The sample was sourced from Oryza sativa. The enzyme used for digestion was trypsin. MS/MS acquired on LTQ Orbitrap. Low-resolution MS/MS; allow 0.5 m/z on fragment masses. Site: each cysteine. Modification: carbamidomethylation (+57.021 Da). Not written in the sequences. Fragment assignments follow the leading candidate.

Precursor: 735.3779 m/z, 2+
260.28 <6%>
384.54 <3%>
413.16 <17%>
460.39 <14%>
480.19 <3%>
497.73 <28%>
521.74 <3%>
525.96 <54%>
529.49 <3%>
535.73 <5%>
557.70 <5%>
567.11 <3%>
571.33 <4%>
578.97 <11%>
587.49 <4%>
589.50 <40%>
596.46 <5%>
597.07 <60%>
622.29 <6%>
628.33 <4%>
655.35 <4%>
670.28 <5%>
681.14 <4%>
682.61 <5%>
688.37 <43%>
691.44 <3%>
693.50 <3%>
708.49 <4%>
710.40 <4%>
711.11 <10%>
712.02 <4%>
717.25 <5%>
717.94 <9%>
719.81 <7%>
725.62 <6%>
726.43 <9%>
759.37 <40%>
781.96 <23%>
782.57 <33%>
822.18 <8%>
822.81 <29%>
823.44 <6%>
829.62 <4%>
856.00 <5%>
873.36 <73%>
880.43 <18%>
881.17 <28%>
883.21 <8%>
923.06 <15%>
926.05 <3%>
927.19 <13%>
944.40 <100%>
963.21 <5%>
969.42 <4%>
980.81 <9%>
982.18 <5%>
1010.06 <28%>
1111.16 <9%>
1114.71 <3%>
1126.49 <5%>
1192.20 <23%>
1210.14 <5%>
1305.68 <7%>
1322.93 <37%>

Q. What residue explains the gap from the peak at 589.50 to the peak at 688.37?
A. Delta = 98.87; match: valine (V) (residue mass 99.07).

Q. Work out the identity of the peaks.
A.
460.39: y4
589.50: y5
688.37: y6
759.37: y7
873.36: y8
944.40: y9
1114.71: y11
557.70: y11++
622.29: y12++
413.16: b4
525.96: b5
597.07: b6
711.11: b7
781.96: b8
881.17: b9
1111.16: b11
571.33: y5-H2O
670.28: y6-H2O
578.97: b6-H2O
1305.68: b13-H2O
726.43: precursor-H2O++
712.02: b7 M+1

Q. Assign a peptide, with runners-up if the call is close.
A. [-17.0265]-QDEGLANAVETVLK
Match probability: 0.99

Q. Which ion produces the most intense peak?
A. Identity of m/z 944.40: y9 - the last 9 residues (ANAVETVLK), charge 1+.